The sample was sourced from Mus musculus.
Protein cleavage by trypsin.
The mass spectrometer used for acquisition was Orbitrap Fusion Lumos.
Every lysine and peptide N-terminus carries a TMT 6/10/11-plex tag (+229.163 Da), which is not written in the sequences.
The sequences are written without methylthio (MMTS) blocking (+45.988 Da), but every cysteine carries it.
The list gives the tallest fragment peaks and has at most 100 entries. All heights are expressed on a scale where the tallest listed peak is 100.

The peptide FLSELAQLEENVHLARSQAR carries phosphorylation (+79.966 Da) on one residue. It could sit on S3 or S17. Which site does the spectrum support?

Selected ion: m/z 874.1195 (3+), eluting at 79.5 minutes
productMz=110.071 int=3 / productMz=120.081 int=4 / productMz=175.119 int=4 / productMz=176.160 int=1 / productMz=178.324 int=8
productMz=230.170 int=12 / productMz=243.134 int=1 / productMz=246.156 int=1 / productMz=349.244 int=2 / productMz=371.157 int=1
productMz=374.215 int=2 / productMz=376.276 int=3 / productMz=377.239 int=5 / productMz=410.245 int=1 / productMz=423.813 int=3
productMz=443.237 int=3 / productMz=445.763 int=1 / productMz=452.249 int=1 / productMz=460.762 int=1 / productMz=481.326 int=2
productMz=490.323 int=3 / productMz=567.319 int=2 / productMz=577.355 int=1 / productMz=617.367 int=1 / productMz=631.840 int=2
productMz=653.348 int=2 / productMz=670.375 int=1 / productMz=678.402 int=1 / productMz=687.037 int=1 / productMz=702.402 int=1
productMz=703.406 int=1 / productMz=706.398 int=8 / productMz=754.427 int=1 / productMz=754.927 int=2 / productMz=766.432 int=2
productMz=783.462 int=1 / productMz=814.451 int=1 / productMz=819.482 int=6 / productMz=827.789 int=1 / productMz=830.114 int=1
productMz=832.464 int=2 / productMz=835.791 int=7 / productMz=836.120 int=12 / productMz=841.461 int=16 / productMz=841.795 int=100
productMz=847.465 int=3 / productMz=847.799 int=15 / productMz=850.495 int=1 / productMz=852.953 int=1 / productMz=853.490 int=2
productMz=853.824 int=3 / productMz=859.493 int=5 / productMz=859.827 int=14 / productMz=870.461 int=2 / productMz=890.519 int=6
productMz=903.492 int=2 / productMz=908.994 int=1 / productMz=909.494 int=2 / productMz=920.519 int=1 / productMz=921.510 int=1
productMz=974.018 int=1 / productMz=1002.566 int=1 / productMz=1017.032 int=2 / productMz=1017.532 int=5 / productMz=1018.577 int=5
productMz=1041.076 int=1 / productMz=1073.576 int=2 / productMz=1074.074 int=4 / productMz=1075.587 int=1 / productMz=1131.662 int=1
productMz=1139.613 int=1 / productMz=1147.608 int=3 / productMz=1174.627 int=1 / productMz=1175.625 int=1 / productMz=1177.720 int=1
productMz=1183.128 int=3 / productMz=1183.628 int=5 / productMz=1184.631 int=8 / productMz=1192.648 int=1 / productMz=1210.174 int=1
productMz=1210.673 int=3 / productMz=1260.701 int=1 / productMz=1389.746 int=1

The signal assigned to b4 at 706.398, b5 at 819.482 and b6 at 890.519 is compatible with S17 and not with S3. The modified residue is S17: FLSELAQLEENVHLARS[+79.9663]QAR.

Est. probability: 0.99
Assigned peaks: 110.071 imm. H, 120.081 imm. F, 175.119 y1, 230.170 cleaved tag, 246.156 y2, 349.244 a1, 374.215 y3, 377.239 b1, 443.237 y4-H3PO4, 460.762 y8-H3PO4 2+, 490.323 b2, 567.319 y10-H3PO4 2+, 577.355 b3, 631.840 y11-H3PO4 2+, 670.375 y6-H3PO4, 678.402 a4, 706.398 b4, 783.462 y7-H3PO4, 819.482 b5, 841.461 parent-H3PO4 3+, 870.461 b13 2+, 890.519 b6, 908.994 y16-H3PO4 2+, 909.494 y16-H3PO4 2+ 13C, 920.519 y8-H3PO4, 1017.032 y18-H3PO4 2+, 1017.532 y18-H3PO4 2+ 13C, 1018.577 b7, 1073.576 y19-H3PO4 2+, 1074.074 y19-H3PO4 2+ 13C, 1131.662 b8, 1174.627 b19-H3PO4 2+, 1260.701 b9, 1389.746 b10